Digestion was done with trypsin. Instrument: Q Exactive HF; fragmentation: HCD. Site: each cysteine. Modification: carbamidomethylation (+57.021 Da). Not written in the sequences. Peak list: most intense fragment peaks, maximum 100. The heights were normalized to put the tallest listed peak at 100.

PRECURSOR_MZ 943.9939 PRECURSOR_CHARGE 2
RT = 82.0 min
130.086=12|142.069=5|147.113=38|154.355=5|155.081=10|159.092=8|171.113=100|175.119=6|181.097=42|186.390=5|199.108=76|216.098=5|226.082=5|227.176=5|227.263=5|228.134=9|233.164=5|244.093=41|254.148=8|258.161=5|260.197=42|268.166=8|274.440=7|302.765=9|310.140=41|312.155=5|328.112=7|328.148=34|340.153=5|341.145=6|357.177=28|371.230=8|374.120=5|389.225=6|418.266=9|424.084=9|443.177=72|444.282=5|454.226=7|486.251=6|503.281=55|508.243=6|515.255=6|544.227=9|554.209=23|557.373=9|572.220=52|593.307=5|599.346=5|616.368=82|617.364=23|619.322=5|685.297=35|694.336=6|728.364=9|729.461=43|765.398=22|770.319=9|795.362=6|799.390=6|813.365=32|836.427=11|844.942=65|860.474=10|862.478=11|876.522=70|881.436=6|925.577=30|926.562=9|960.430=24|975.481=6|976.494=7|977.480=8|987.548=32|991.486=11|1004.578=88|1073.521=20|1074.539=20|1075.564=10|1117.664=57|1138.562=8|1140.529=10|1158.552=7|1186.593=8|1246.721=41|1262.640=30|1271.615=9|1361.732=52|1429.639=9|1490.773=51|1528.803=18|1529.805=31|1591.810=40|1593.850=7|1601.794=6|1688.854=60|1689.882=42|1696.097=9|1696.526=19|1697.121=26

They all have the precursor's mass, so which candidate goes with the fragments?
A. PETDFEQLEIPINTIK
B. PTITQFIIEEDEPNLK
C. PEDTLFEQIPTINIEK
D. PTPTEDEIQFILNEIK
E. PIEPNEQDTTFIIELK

Best fit: D

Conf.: 99%
Interpreted peaks: 147.11 y1, 260.20 y2, 503.28 y4, 616.37 y5, 729.46 y6, 876.52 y7, 1004.58 y8, 1117.66 y9, 1246.72 y10, 1361.73 y11, 1490.77 y12, 1591.81 y13, 1688.85 y14, 844.94 y14²⁺, 199.11 b2, 770.32 b7, 1271.62 b11, 130.09 y1-NH3, 371.23 y3-H2O, 486.25 y4-NH3, 599.35 y5-NH3, 987.55 y8-NH3, 836.43 y14-NH3²⁺, 181.10 b2-H2O, 508.24 b5-H2O, 1140.53 b10-H2O, 171.11 a2, 268.17 a3, 216.10 internal NE-CO, 226.08 internal NE-H2O, 227.18 internal IL, 228.13 internal LN, 244.09 internal NE, 310.14 internal PTE-H2O, 328.15 internal PTE, 357.18 internal LNE, 374.12 internal EDE, 443.18 internal PTED, 572.22 internal PTEDE